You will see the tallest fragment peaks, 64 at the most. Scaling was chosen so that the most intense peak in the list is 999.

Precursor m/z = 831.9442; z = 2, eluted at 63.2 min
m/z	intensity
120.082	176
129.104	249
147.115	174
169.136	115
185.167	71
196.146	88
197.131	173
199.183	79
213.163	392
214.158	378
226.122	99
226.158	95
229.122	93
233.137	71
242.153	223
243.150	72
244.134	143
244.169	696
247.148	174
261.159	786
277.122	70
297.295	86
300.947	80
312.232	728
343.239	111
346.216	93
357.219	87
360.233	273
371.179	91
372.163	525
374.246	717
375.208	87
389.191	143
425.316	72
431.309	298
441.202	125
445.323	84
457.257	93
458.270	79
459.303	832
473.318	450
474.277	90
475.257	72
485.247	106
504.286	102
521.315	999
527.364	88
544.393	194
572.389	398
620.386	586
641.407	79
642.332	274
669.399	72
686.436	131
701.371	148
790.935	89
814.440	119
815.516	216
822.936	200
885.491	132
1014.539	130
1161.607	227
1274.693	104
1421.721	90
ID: QIM(ox)IFEALGWDVPK (99%)
Monoisotopic mass: 1661.8487 Da
Intensity explained: 29%
Bonds covered: 10 of 13
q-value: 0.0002
Fragment assignments: y2 (244.169) | b3-NH3 (372.163) | a2 (214.158) | y1-H2O (129.104) | y10 (1161.607) | b2 (242.153) | p-H2O²⁺ (822.936) | imm F (120.082) | y1 (147.115) | y6 (701.371) | b3 (389.191) | y8 (885.491) | y9 (1014.539) | y3 (343.239) | b4-NH3 (485.247) | y11 (1274.693) | y2-H2O (226.158) | b3-H2O (371.179) | y12 (1421.721) | y4 (458.270)

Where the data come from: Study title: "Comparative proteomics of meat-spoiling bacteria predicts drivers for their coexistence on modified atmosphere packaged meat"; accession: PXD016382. Proteolytic enzyme: trypsin. The instrument was Q Exactive HF-X, and the fragmentation method was HCD.